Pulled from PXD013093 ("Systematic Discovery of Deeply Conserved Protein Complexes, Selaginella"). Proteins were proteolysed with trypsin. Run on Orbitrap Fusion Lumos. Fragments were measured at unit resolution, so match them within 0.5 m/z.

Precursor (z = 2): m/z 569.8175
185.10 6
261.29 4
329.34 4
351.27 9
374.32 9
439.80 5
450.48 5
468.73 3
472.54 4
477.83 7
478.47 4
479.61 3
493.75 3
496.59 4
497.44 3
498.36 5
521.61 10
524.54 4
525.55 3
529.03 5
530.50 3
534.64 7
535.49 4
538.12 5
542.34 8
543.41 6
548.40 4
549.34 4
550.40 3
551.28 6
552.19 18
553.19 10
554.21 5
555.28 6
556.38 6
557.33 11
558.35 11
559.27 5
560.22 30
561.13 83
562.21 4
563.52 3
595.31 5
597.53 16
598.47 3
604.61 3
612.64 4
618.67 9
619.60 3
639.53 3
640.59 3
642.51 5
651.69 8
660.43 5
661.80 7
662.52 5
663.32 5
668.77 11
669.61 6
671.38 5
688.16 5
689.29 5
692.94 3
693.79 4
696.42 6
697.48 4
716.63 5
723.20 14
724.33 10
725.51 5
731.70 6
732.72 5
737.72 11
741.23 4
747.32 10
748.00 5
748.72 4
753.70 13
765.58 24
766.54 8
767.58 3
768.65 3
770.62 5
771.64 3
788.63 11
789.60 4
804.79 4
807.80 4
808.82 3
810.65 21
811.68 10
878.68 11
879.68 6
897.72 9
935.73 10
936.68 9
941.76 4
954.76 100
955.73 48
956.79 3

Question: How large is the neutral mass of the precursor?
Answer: 1137.620 Da, from (m/z − 1.00728) × 2.

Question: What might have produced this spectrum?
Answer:
1) AIGSGGVFVFGK | very high

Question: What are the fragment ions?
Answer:
y(3) 351.27
y(4) 450.48
y(5) 597.53
y(7) 753.70
y(8) 810.65
y(9) 897.72
y(10) 954.76
b(4) 329.34
b(7) 542.34
b(9) 788.63
b(10) 935.73
b(7)-H2O 524.54
b(9)-H2O 770.62
parent-H2O++ 561.13
y(5) isotope 598.47
b(9) isotope 789.60
y(8) isotope 811.68
y(10) isotope 955.73

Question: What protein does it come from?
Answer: Plastid lipid-associated protein/fibrillin conserved domain-containing protein (SELMODRAFT_422148, D8SHH7), residues 232 to 243 (shared; other genes: 1).

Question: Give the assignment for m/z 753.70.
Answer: At m/z 753.70 the ion is y(7), which denotes the last 7 residues (GVFVFGK), charge 1+.